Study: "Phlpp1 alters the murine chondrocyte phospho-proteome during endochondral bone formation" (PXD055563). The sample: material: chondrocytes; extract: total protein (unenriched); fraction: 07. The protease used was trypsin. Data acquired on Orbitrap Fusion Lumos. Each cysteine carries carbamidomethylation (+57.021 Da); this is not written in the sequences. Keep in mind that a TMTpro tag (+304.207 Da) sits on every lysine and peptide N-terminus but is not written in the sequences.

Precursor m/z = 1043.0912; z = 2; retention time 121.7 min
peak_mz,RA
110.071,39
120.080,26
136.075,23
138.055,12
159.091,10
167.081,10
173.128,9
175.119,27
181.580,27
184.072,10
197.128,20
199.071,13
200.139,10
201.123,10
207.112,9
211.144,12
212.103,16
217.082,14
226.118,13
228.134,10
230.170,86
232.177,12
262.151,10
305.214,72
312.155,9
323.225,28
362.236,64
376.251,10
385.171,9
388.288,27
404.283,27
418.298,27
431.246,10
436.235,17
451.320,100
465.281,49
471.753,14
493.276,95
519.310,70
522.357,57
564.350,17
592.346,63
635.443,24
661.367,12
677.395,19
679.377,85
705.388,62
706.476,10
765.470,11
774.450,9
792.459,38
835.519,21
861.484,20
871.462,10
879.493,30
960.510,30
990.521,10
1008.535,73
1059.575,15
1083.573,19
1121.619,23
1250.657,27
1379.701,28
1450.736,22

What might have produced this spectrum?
{"GMVSLSEIEEALAK": "99%"}

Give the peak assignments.
451.320 -> y1, 493.276 -> b2, 679.377 -> b4, 1008.535 -> b7, 305.214 -> cleaved tag, 362.236 -> b1, 592.346 -> b3, 522.357 -> y2, 465.281 -> a2, 792.459 -> b5, 879.493 -> b6, 1379.701 -> b10, 1250.657 -> b9, 635.443 -> y3, 1121.619 -> b8, 1450.736 -> b11, 835.519 -> y5, 861.484 -> b6-H2O, 564.350 -> a3, 217.082 -> internal SE, 199.071 -> internal SE-H2O, 661.367 -> b4-H2O, 706.476 -> y4, 990.521 -> b7-H2O, 201.123 -> internal SL, 173.128 -> internal SL-CO, 774.450 -> b5-H2O